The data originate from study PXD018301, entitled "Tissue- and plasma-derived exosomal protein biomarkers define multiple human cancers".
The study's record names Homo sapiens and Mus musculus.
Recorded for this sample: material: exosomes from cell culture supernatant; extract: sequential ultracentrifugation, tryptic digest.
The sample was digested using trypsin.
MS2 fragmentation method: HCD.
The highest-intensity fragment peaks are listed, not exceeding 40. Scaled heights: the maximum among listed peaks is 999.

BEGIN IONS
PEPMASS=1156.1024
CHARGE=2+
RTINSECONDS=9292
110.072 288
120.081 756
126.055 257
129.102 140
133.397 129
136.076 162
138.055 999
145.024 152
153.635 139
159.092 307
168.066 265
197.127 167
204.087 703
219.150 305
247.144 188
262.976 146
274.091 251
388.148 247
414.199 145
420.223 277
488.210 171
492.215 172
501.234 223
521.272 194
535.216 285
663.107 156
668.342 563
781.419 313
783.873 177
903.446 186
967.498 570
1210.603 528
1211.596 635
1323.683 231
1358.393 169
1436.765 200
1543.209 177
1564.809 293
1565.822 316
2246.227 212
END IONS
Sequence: VFSGNELGALLGWWLFTSWK (0.99)
Formula: C114H159N25O27
Share of listed intensity explained: 54%
Cleavages seen: 10 of 19
Measured neutral mass: 2310.190 Da
Residues whose order the peaks leave open: V1-F2, S3-L7, G8-A9, G12-W13, S18-K20
Assigned peaks: 120.081 -> imm F, 129.102 -> y1-H2O, 159.092 -> imm W, 219.150 -> a2, 247.144 -> b2, 388.148 -> int(SGNE), 414.199 -> int(GNEL), 420.223 -> y3, 488.210 -> b5-NH3, 521.272 -> y4, 668.342 -> y5, 781.419 -> y6, 967.498 -> y7, 1210.603 -> y9, 1211.596 -> y9 isotope, 1323.683 -> y10, 1436.765 -> y11, 1564.809 -> y13, 1565.822 -> y13 isotope